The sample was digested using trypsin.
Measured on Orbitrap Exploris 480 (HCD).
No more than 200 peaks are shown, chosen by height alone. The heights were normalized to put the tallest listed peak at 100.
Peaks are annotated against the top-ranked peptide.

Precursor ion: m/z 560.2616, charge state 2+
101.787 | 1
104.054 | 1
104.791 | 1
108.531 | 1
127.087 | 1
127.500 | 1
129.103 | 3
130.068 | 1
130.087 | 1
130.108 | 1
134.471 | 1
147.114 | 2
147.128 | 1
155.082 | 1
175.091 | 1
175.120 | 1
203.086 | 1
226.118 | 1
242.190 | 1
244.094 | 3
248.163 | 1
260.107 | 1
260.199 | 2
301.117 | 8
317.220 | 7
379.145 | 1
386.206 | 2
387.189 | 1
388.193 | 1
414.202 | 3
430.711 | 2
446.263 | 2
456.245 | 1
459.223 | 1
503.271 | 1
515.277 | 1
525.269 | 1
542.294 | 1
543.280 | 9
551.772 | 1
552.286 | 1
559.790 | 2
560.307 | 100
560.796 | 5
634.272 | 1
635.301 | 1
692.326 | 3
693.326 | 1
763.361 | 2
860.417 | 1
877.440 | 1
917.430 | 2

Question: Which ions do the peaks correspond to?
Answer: y1+ +K = 147.11 | y2+ +T = 248.16 | y6+ = 635.30 | y7+ +G = 692.33 | y8+ +A = 763.36 | y9+ +P = 860.42 | y9++ = 430.71 | y10+ +G = 917.43 | y10++ = 459.22 | b2+ +MA = 203.09 | b3+ +G = 260.11 | y1-H2O+ = 129.10 | y1-NH3+ = 130.09 | a2+ = 175.09 | int AGP = 226.12 | immonium M = 104.05 | y1-H2O+ isotope = 130.11 | y7+ isotope = 693.33

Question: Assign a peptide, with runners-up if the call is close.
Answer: MAGPAGGSQDTK
Confidence: secure
Could also be: nothing close

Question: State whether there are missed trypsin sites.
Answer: It has none.

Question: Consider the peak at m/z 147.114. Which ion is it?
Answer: m/z 147.114 is due to y1+, that is, the last residue (K), charge 1+.

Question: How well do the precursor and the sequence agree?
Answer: Compared with the calculated m/z (560.2586), the error amounts to +5.4 ppm.

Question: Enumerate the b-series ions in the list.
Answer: b2 and b3.